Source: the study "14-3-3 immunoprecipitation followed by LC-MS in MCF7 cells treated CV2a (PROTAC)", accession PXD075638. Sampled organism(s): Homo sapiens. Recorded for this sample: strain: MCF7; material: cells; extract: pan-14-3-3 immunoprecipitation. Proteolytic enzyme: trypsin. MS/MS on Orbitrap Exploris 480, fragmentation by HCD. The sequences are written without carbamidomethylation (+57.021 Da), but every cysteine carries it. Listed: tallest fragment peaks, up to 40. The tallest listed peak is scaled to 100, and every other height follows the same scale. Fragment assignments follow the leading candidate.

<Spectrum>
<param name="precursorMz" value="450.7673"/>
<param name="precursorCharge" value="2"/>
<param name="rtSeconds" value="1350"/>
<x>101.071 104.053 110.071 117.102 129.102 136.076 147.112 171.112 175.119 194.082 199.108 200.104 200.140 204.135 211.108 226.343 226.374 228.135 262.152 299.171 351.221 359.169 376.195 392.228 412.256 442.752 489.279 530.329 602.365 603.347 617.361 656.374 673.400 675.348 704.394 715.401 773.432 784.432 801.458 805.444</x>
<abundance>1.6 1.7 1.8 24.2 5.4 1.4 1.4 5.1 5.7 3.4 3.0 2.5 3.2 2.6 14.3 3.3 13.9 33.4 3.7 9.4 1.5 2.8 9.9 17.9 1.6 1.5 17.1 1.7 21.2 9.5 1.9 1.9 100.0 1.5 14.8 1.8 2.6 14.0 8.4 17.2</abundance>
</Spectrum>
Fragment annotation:
175.119,y1 +R
262.152,y2 +S
376.195,y3 +N
489.279,y4 +L
602.365,y5 +L
673.400,y6 +A
801.458,y7 +Q
228.135,b2 +VQ
299.171,b3 +A
412.256,b4 +L
359.169,y3-NH3
656.374,y6-NH3
784.432,y7-NH3
392.228,y7-H2O++
211.108,b2-NH3
200.140,a2
200.104,internal-QA
101.071,imm. Q
Assignment: VQALLNSR (confidence 0.99)
Mass error: +1.3 ppm
Share of listed intensity explained: 69%
Bonds covered: 7 of 7
Neutral mass: 899.520 Da